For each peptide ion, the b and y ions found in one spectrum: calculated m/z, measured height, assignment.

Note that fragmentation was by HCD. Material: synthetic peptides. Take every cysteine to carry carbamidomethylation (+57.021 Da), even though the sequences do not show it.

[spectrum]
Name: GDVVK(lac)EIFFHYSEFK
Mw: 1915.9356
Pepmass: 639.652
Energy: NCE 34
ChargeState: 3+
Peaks
147.113; 4546 = y1
173.056; 3005 = b2
272.124; 10000 = b3
294.181; 6167 = y2
405.693; 1832 = y6++
479.227; 1246 = y7++
510.256; 4070 = y4
552.761; 1247 = y8++
609.303; 1077 = y9++
673.319; 5664 = y5
673.824; 1410 = y10++
773.882; 6494 = y11++
810.378; 7222 = y6
957.446; 6826 = y7
1104.515; 9648 = y8
1217.599; 4866 = y9
1346.642; 4912 = y10
1546.758; 832 = y11

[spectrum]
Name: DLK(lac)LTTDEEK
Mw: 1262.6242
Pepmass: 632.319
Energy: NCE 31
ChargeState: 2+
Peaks
147.113; 3821 = y1
229.118; 2983 = b2
276.155; 2676 = y2
311.140; 668 = y5++
405.198; 1329 = y3
418.206; 85 = y7++
429.234; 9248 = b3
518.264; 2600 = y8++
520.225; 2120 = y4
574.806; 297 = y9++
621.273; 3042 = y5
643.366; 111 = b5
722.320; 9399 = y6
835.404; 10000 = y7
988.483; 473 = b8
1035.520; 4487 = y8

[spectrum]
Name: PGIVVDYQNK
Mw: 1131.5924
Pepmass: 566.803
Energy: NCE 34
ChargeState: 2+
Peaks
147.113; 10000 = y1
155.081; 6201 = b2
261.156; 2072 = y2
268.166; 3459 = b3
367.234; 1204 = b4
389.214; 790 = y3
552.278; 1005 = y4
667.305; 1815 = y5
766.373; 2410 = y6
865.441; 2185 = y7
978.525; 925 = y8
1035.547; 1726 = y9

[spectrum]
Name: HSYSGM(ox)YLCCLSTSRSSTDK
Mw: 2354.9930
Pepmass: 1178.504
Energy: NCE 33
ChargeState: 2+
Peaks
147.113; 2316 = y1
363.187; 3489 = y3
388.162; 1956 = b3
450.219; 10000 = y4

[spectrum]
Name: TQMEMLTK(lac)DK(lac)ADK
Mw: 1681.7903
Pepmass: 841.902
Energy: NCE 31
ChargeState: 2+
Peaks
147.113; 2700 = y1
230.114; 10000 = b2
262.140; 367 = y2
333.177; 1580 = y3
361.154; 1470 = b3
490.197; 709 = b4
533.293; 2014 = y4
597.308; 368 = y9++
621.237; 568 = b5
648.320; 1672 = y5
734.321; 178 = b6
848.436; 2418 = y6
949.484; 5327 = y7
1062.568; 1991 = y8
1193.608; 2159 = y9
1322.651; 1415 = y10
1453.691; 3093 = y11

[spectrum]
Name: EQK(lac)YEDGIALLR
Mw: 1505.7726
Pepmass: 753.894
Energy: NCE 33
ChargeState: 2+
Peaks
175.119; 1882 = y1
258.108; 735 = b2
288.203; 1425 = y2
401.287; 1086 = y3
458.225; 1320 = b3
472.324; 2605 = y4
585.408; 471 = y5
625.343; 244 = y10++
642.430; 5522 = y6
757.457; 3960 = y7
886.499; 7505 = y8
1049.563; 10000 = y9
1249.679; 4204 = y10

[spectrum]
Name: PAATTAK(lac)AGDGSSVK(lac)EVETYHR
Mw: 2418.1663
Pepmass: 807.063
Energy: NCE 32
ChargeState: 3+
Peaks
169.097; 9541 = b2
175.119; 10000 = y1
240.134; 4307 = b3
312.178; 5186 = y2
341.182; 1141 = b4
357.195; 1622 = b7++
421.224; 701 = b9++
442.230; 997 = b5
475.241; 659 = y3
513.267; 3958 = b6
567.283; 4966 = y8++
576.289; 6772 = y4
616.817; 402 = y9++
660.333; 727 = y10++
705.331; 5239 = y5
713.383; 3601 = b7
732.360; 1902 = y12++
784.420; 536 = b8
789.873; 754 = y13++
841.441; 396 = b9
853.903; 1626 = y15++
933.442; 8169 = y7
956.468; 1259 = b10
972.973; 310 = b19++
1040.003; 1493 = y18++
1090.527; 1398 = y19++
1126.046; 1737 = y20++
1133.559; 5469 = y8
1161.564; 797 = y21++
1187.554; 3982 = b13
1232.627; 2700 = y9
1286.622; 1714 = b14
1463.713; 696 = y12
1635.761; 2090 = y14

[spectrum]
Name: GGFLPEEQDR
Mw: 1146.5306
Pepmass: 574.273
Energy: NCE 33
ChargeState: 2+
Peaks
115.050; 40 = b2
175.119; 1153 = y1
262.119; 3484 = b3
290.146; 64 = y2
375.203; 55 = b4
387.175; 1868 = y6++
418.204; 315 = y3
443.717; 177 = y7++
547.247; 703 = y4
676.290; 609 = y5
773.342; 10000 = y6
886.427; 510 = y7